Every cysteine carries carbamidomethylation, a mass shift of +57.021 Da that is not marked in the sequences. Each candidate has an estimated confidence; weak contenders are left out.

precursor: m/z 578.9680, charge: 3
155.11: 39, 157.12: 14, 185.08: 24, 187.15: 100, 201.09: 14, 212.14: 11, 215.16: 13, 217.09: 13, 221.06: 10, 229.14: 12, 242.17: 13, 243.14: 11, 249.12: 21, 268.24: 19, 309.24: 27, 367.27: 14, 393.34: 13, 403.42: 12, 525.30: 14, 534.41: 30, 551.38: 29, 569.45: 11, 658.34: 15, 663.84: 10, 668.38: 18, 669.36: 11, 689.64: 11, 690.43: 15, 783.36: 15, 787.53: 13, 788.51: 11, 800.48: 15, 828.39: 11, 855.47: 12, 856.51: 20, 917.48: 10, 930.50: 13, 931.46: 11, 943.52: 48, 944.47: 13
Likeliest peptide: K[+8.0142]SESEVHFDVETAIK[+8.0142] (0.99)
Formula: C63[13C]12H119N15[15N]4O27; Cleavages seen: 5 of 14; Organism: Homo sapiens; Neutral mass: 1733.882 Da; Order not shown by the fragments: K1-H7, V10-A13
Interpreted peaks:
y1: 155.11
y2: 268.24
b7^2+: 403.42
b9-H2O^2+ or y9-H2O^2+: 525.30
y9^2+ or b9^2+: 534.41
y6: 668.38
y7: 783.36
y8: 930.50

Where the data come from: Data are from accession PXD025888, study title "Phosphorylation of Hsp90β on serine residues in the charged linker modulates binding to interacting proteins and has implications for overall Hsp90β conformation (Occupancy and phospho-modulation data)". The sample derives from Homo sapiens. Recorded on Orbitrap Fusion. Expect fragment mass errors of up to 0.5 m/z.